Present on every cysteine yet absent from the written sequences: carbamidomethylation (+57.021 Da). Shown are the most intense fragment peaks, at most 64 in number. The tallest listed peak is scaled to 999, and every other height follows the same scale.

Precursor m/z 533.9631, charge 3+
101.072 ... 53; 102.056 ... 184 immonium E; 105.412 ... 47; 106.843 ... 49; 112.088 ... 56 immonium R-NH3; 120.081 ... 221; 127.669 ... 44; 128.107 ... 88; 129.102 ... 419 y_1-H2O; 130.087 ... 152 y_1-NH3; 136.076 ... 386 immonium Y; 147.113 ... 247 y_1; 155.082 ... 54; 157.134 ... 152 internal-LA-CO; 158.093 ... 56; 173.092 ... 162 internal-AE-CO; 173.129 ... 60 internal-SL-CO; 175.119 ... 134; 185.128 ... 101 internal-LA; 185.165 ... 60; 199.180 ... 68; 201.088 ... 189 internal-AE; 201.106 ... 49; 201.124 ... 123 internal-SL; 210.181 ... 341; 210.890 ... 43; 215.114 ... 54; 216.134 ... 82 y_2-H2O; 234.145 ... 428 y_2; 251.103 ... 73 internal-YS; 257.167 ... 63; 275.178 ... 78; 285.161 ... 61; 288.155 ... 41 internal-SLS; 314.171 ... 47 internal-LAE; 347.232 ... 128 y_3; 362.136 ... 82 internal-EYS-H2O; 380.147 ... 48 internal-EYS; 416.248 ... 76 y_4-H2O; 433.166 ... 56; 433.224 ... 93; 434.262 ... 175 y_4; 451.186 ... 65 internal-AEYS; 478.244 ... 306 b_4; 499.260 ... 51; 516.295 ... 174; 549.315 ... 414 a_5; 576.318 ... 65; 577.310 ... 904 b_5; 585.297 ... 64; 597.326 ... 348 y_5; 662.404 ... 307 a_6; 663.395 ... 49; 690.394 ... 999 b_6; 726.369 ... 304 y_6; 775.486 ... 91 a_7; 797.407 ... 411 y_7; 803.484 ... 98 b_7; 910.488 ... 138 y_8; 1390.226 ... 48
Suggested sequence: RYTGVLLAEYSLSK - almost certain, 99%
Modifications: none
Elemental formula: C73H118N18O22
Calculated mass: 1598.8668 Da
Matched intensity: 78%
Bond coverage: 10 of 13
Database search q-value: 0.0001
Source protein: Porin (H16_A0083, Q0KFI6)

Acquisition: Sample source (organism): Cupriavidus necator H16. Recorded for this sample: strain: Re2058/pCB113 (derived from H16); material: promoter pull-down eluate from crude protein extract; medium: mineral salts medium with canola oil and urea; treatment: promoter DNA pull-down. Digestion was done with trypsin. The mass spectrometer was Q Exactive HF. Charge deconvolution was applied to those fragments whose charge was readable.